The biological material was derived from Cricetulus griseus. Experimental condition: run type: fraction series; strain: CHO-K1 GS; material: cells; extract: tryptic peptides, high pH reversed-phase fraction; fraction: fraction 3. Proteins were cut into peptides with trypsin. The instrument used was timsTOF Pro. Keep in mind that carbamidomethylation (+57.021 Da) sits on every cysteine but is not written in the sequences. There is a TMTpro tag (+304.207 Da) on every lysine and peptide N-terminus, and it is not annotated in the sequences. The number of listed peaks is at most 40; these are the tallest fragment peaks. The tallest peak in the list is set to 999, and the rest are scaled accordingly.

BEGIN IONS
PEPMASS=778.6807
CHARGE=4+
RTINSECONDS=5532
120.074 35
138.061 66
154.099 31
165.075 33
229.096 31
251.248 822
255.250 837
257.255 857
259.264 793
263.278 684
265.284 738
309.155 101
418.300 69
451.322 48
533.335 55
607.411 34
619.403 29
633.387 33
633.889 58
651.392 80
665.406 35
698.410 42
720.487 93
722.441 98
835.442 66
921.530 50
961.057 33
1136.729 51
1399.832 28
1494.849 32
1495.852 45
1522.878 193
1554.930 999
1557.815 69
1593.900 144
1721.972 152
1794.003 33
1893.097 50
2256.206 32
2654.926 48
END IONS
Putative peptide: LKQSAEEQAQAQAQAQAAAEK
Match confidence: 90%
Formula: C114[13C]21H226N32[15N]6O44
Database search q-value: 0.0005
From protein: Plectin (LOC113834516, A0A8C2MMF7)
Location: 2262-2282
Measured neutral mass: 3110.694 Da
Residues the ladder does not order: K2-A5, E7-Q8, A11-A15, Q16-A17, A19-E20
Fragment annotation: 451.322 y1+; 651.392 y3+; 722.441 y4+; 921.530 y6+; 418.300 b1+; 1136.729 b5+; 633.387 b6++; 1522.878 b8+; 1593.900 b9+; 1721.972 b10+